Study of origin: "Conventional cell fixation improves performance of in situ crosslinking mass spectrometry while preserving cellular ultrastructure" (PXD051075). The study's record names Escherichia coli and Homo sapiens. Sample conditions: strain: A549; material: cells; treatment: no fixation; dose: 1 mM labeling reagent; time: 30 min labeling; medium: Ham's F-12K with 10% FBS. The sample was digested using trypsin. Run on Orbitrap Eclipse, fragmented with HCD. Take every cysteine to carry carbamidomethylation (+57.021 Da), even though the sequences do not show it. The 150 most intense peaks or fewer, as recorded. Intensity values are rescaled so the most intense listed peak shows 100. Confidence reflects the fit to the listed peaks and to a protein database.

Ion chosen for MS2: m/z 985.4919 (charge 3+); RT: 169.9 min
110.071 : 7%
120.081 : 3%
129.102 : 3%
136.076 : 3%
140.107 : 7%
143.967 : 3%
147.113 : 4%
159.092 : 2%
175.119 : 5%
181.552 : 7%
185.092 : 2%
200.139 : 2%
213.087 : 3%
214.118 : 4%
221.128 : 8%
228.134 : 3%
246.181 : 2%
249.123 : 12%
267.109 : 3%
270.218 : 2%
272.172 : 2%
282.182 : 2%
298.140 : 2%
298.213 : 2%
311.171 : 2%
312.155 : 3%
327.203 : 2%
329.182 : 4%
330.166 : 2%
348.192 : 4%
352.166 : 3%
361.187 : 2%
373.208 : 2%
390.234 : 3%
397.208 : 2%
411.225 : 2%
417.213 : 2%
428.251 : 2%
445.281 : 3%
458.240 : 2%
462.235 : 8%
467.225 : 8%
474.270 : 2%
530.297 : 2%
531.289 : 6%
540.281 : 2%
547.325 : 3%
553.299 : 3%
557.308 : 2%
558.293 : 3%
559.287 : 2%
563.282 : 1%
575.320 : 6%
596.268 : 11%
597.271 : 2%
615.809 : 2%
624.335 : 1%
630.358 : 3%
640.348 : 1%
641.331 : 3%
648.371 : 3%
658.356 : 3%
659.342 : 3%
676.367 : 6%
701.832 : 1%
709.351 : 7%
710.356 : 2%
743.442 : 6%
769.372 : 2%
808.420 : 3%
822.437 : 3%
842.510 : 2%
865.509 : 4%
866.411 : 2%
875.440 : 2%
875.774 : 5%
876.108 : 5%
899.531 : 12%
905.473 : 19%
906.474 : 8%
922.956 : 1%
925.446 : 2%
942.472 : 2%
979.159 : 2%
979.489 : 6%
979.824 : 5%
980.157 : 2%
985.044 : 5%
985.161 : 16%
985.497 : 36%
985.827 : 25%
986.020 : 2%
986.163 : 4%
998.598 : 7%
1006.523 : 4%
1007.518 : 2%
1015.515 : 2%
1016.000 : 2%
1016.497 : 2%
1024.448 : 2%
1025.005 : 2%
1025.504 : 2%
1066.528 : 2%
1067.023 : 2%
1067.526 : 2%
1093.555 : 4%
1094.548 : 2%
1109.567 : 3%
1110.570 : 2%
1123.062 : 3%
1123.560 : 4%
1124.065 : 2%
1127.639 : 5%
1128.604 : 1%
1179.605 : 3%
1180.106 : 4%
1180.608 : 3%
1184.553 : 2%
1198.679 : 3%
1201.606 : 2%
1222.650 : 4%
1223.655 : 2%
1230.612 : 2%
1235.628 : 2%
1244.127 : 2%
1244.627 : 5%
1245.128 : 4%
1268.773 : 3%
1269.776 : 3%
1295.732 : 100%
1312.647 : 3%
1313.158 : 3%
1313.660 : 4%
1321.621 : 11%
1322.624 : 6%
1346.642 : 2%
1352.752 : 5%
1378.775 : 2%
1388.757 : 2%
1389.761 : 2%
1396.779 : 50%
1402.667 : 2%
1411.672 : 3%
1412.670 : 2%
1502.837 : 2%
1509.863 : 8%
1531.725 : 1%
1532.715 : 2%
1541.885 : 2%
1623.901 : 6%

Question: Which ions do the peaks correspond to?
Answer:
m/z 110.071: H immonium
m/z 129.102: y1-H2O
m/z 136.076: Y immonium
m/z 147.113: y1
m/z 213.087: b2-H2O
m/z 246.181: y2
m/z 312.155: b3-H2O
m/z 330.166: b3
m/z 373.208: y4-NH3
m/z 390.234: y4
m/z 467.225: b4
m/z 553.299: y5
m/z 596.268: b5
m/z 597.271: b5 M+1
m/z 615.809: y12²⁺
m/z 624.335: y6
m/z 701.832: y14²⁺
m/z 709.351: b6
m/z 710.356: b6 M+1
m/z 808.420: y8
m/z 822.437: b7
m/z 866.411: y17²⁺
m/z 875.774: y24³⁺
m/z 876.108: y24³⁺ M+1
m/z 905.473: y9
m/z 906.474: y9 M+1
m/z 922.956: y18²⁺
m/z 942.472: y26³⁺
m/z 979.489: precursor-H2O³⁺
m/z 979.824: precursor-H2O³⁺ M+1
m/z 980.157: precursor-H2O³⁺ M+2
m/z 985.497: precursor³⁺
m/z 985.827: precursor³⁺ M+1
m/z 986.163: precursor³⁺ M+2
m/z 1006.523: y10
m/z 1007.518: y10 M+1
m/z 1093.555: y11
m/z 1230.612: y12
m/z 1235.628: y23-H2O²⁺
m/z 1244.627: y23²⁺
m/z 1245.128: y23²⁺ M+1
m/z 1346.642: b25-NH3²⁺
m/z 1402.667: y14

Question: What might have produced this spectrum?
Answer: (ac)-STVHEILCKLSLEGDHSTPPSAYGSVK [near certain]